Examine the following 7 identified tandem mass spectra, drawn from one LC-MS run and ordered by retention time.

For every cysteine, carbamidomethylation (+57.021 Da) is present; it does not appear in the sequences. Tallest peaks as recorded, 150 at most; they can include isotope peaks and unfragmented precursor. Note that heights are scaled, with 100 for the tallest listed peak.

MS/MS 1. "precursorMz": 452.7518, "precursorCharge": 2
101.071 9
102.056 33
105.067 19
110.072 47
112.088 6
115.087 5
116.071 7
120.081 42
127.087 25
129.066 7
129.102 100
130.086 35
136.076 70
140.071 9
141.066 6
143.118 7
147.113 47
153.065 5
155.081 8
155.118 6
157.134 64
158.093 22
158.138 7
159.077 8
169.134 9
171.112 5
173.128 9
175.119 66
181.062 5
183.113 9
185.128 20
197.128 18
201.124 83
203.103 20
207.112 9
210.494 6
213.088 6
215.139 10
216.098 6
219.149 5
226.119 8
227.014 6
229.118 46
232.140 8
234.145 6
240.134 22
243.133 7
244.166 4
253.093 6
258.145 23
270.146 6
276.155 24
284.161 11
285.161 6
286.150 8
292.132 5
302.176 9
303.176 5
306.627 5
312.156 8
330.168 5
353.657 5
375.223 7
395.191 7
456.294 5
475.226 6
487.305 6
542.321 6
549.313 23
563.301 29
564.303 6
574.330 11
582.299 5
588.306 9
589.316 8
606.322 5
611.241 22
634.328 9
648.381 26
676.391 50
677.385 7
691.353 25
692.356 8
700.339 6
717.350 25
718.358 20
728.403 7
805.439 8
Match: VELSTVEK
Reliability: 99%
Theoretical neutral mass: 903.4913 Da; Cleavages seen: 6 of 7; Precursor neutral mass: 903.489 Da
Interpreted peaks: E immonium = 102.056; y1-H2O = 129.102; y1-NH3 = 130.086; y1 = 147.113; a2 = 201.124; b2 = 229.118; y2-H2O = 258.145; y2 = 276.155; int. ELS-H2O = 312.156; int. ELS = 330.168; y3 = 375.223; y5 = 563.301; y5 isotope = 564.303; y6 = 676.391; y7 = 805.439

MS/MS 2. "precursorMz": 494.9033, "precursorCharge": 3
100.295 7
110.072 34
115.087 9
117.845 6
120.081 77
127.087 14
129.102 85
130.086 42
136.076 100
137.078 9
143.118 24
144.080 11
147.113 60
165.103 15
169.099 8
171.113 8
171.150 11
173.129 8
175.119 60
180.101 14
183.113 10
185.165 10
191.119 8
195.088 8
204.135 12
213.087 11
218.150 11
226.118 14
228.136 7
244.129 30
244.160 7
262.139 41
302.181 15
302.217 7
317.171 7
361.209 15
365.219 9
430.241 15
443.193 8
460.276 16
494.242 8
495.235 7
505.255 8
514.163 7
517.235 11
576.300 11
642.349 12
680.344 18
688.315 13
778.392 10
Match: KDDLTDDGYVVDK
Reliability: 99%
Theoretical neutral mass: 1481.6886 Da; Cleavages seen: 6 of 12; Precursor neutral mass: 1481.688 Da
Interpreted peaks: y1-H2O = 129.102; y1-NH3 = 130.086; Y immonium = 136.076; Y immonium isotope = 137.078; y1 = 147.113; b2-H2O = 226.118; b2 = 244.129; y2 = 262.139; y3 = 361.209; y4 = 460.276; b6 = 688.315

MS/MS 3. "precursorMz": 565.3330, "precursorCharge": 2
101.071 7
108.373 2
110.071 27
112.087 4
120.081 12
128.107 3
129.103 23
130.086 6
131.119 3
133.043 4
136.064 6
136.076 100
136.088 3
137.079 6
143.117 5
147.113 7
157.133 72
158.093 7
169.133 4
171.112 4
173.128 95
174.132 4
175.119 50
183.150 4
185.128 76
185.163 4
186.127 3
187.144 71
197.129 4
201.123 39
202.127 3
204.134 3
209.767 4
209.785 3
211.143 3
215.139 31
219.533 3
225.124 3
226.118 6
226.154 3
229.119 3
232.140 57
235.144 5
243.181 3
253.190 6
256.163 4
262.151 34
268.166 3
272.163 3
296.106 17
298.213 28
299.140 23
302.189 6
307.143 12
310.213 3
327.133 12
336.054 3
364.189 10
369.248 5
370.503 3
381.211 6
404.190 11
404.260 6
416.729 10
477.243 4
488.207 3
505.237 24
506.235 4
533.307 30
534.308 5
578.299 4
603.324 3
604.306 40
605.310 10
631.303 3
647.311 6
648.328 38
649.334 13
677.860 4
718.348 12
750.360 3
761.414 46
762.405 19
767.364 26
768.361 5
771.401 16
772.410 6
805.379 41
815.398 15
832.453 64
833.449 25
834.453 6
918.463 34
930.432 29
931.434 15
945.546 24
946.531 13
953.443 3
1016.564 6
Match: LALAIDETKR
Reliability: 99%
Theoretical neutral mass: 1128.6503 Da; Cleavages seen: 8 of 9; Precursor neutral mass: 1128.651 Da
Interpreted peaks: R-NH3 immonium = 112.087; a2 = 157.133; y1-NH3 = 158.093; y1 = 175.119; b2 = 185.128; int. ALA = 256.163; b3 = 298.213; b4 = 369.248; y6++ = 381.211; y3 = 404.260; y7++ = 416.729; y4 = 533.307; y4 isotope = 534.308; y5-NH3 = 631.303; y5 = 648.328; y5 isotope = 649.334; y6 = 761.414; y7 = 832.453; y7 isotope = 833.449; y7 2nd isotope = 834.453; y8 = 945.546; y9 = 1016.564
Probable second peptide in the scan: SIYYVTGDGR, charge 2, m/z 565.78; its peaks: b2 = 201.123; y2 = 232.140; b3 = 364.189; y4 = 404.190; y5 = 505.237; y6 = 604.306; y7 = 767.364; y8 = 930.432

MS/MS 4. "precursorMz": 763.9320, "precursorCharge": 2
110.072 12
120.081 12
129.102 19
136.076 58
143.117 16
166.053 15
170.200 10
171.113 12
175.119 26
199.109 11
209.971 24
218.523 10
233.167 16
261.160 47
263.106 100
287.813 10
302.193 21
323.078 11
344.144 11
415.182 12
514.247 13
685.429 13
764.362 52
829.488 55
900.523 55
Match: VALDDLAGSTAPLKR
Reliability: 90%
Theoretical neutral mass: 1525.8464 Da; Cleavages seen: 6 of 14; Precursor neutral mass: 1525.849 Da
Interpreted peaks: a2 = 143.117; b2 = 171.113; y1 = 175.119; int. LDD = 344.144; int. ALDD = 415.182; b5 = 514.247; y6 = 685.429; y8 = 829.488; y9 = 900.523

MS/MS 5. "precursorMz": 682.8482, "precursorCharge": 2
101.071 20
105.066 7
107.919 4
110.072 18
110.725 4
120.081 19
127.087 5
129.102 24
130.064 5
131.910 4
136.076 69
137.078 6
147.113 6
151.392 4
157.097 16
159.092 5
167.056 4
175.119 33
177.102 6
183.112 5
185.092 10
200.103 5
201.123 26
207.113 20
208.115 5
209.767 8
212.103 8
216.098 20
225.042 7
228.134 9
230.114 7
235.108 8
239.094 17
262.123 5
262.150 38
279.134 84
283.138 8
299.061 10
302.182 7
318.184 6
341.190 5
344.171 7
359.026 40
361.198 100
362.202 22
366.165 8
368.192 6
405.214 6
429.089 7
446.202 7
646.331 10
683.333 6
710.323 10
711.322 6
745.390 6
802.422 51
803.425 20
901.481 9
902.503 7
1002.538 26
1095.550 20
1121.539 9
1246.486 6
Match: YAQTVGVAVDWR
Reliability: 90%
Theoretical neutral mass: 1363.6884 Da; Cleavages seen: 7 of 11; Precursor neutral mass: 1363.682 Da
Interpreted peaks: Q immonium = 101.071; Y immonium = 136.076; Y immonium isotope = 137.078; W immonium = 159.092; y1 = 175.119; a2 = 207.113; a2 isotope = 208.115; int. GVA = 228.134; b2 = 235.108; y2-NH3 = 344.171; y2 = 361.198; y2 isotope = 362.202; b4-H2O = 446.202; y5 = 646.331; y7 = 802.422; y7 isotope = 803.425; y8 = 901.481; y9 = 1002.538

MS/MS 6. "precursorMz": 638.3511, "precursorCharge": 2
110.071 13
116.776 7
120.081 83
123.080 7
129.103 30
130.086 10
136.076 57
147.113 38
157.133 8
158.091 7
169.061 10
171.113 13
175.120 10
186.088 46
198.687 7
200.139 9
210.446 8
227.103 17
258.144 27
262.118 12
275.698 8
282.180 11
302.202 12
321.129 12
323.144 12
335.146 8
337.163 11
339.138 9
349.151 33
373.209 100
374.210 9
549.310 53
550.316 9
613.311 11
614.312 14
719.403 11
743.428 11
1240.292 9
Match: ANYALSAVIPEK
Reliability: 90%
Theoretical neutral mass: 1274.6871 Da; Cleavages seen: 5 of 11; Precursor neutral mass: 1274.688 Da
Interpreted peaks: y1-H2O = 129.103; y1-NH3 = 130.086; Y immonium = 136.076; y1 = 147.113; a2 = 158.091; b2-NH3 = 169.061; int. AV = 171.113; b2 = 186.088; int. PE = 227.103; y2-H2O = 258.144; b3 = 349.151; y3 = 373.209; y3 isotope = 374.210; y7 = 743.428

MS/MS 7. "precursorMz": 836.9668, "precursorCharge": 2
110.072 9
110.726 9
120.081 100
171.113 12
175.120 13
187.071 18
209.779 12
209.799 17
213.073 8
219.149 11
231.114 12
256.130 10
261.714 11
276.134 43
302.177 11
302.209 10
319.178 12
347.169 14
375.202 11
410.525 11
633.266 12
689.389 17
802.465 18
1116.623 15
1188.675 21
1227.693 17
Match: GAFVAPSAAVIGDVTIGK
Reliability: 90%
Theoretical neutral mass: 1671.9196 Da; Cleavages seen: 4 of 17; Precursor neutral mass: 1671.919 Da
Interpreted peaks: F immonium = 120.081; int. VA = 171.113; int. APS = 256.130; b3 = 276.134; b4 = 375.202; y8 = 802.465; y13 = 1227.693

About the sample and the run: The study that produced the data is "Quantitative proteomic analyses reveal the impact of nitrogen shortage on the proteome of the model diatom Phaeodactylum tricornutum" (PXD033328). In terms of species, the sample is from Phaeodactylum tricornutum. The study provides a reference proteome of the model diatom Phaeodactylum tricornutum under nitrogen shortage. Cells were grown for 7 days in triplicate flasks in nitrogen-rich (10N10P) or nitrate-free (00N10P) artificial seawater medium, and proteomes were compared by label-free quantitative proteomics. The sample: strain: Pt1 CCMP2561; material: cells; time: 7 days. Cleaved with trypsin. Run on Q Exactive HF, fragmented with HCD.